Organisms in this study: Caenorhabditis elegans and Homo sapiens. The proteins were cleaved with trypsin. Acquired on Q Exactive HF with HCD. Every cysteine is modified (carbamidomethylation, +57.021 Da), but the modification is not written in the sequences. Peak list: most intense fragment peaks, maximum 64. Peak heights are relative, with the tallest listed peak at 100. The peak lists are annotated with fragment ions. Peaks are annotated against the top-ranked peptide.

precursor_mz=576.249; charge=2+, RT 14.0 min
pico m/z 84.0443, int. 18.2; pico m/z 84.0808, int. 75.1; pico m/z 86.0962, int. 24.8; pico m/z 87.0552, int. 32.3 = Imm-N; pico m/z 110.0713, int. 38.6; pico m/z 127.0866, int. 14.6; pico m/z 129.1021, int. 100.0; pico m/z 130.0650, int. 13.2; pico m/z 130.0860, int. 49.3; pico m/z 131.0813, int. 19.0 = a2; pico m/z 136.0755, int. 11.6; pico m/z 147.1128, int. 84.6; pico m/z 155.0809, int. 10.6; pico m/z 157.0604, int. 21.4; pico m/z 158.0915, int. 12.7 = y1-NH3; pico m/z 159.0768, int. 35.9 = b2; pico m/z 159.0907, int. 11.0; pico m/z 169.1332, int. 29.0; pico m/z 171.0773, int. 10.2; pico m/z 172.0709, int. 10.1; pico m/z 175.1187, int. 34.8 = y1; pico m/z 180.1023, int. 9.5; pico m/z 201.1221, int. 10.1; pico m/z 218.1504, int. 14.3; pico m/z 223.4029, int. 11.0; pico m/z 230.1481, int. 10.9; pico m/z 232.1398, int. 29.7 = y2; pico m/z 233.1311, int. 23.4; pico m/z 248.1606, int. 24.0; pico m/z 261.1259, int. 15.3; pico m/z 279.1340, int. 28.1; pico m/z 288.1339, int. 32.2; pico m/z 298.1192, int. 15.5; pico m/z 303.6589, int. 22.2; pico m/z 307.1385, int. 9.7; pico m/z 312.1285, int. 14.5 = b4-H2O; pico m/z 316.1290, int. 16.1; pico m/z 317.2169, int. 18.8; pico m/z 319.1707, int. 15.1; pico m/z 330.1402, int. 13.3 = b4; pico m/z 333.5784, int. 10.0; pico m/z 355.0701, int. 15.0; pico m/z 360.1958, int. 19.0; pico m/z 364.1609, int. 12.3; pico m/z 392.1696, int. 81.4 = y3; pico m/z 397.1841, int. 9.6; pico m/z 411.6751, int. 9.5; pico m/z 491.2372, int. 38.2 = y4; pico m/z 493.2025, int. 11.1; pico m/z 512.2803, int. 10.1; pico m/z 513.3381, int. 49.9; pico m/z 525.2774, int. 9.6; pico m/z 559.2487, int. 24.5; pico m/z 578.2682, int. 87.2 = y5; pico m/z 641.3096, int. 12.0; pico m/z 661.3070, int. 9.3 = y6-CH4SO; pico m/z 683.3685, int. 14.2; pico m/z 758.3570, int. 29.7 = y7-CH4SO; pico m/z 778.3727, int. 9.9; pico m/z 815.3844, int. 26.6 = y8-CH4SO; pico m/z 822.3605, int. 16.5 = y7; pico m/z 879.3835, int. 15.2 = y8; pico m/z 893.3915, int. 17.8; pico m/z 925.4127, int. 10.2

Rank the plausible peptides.
TGNGPM[Oxidation]SVCGR
P(correct): 99%

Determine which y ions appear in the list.
y1, y2, y3, y4, y5, y7 and y8.